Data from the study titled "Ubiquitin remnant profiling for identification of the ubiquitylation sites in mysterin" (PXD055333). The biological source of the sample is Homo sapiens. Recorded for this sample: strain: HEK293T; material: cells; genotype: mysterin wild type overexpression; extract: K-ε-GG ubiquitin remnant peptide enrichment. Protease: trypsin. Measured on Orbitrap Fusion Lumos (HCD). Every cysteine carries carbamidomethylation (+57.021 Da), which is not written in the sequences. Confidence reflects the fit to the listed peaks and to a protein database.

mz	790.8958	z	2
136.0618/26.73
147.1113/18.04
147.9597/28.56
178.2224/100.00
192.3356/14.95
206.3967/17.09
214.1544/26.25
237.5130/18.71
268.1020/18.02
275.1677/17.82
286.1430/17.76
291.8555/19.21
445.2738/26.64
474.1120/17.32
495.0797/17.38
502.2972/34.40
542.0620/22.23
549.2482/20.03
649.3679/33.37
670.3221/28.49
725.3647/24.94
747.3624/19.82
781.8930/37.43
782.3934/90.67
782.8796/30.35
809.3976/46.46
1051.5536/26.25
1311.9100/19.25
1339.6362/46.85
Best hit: QISSNK[GG]CFGGLQK (prob. 0.99)
Modified residues: a diglycine remnant of ubiquitin on K6 | Chemical formula: C66H109N21O22S | Theoretical neutral mass: 1579.7777 Da | Mass error: -0.4 ppm | Share of listed intensity explained: 50% | Backbone bonds with an ion: 8 of 12 | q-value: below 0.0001 | Source protein: S-formylglutathione hydrolase (ESD, P10768) | Location: 5-17 | Protein's organism: Homo sapiens | Precursor neutral mass: 1579.777 Da
Fragment matches: y(1) (147.1113), a(2) (214.1544), y(2) (275.1677), y(4) (445.2738), y(5) (502.2972), y(6) (649.3679), y(11)++ (670.3221), parent-H2O++ (781.8930), parent-NH3++ (782.3934), y(7) (809.3976), y(8) (1051.5536), y(11) (1339.6362)